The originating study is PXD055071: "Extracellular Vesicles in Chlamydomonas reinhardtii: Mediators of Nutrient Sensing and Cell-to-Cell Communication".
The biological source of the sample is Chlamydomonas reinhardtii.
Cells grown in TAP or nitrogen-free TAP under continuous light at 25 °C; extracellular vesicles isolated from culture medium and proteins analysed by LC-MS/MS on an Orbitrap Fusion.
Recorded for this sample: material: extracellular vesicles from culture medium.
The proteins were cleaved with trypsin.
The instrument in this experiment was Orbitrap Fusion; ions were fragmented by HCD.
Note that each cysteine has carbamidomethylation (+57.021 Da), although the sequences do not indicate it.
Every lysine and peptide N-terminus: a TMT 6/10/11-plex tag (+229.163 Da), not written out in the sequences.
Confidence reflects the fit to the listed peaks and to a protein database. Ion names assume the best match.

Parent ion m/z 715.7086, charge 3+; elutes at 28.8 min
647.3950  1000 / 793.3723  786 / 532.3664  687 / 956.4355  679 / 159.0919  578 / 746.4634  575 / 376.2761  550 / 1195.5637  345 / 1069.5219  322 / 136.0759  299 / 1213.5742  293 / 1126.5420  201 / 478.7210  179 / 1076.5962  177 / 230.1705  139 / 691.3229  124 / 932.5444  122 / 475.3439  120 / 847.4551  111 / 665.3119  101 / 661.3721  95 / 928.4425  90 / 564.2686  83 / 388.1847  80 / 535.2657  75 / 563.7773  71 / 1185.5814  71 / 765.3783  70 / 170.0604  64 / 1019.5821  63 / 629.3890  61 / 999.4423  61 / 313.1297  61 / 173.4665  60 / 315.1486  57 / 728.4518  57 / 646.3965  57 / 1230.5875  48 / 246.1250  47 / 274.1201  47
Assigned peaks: y4 647.3950 | b5 793.3723 | y3 532.3664 | b6 956.4355 | imm. W 159.0919 | y5 746.4634 | y1 376.2761 | b9-H2O 1195.5637 | b7 1069.5219 | imm. Y 136.0759 | b9 1213.5742 | b8 1126.5420 | y8 1076.5962 | tag ion 230.1705 | y6 932.5444 | y2 475.3439 | b4 665.3119 | a6 928.4425 | b3 564.2686 | a9 1185.5814 | a5 765.3783 | y7 1019.5821 | int. SW-CO 246.1250 | int. SW 274.1201
Best match: SCSTQYLGSWVN(+0.98)GVK, confident, 99%
Modifications: deamidation on N12 | Explained intensity: 86% | Backbone bonds with an ion: 12 of 14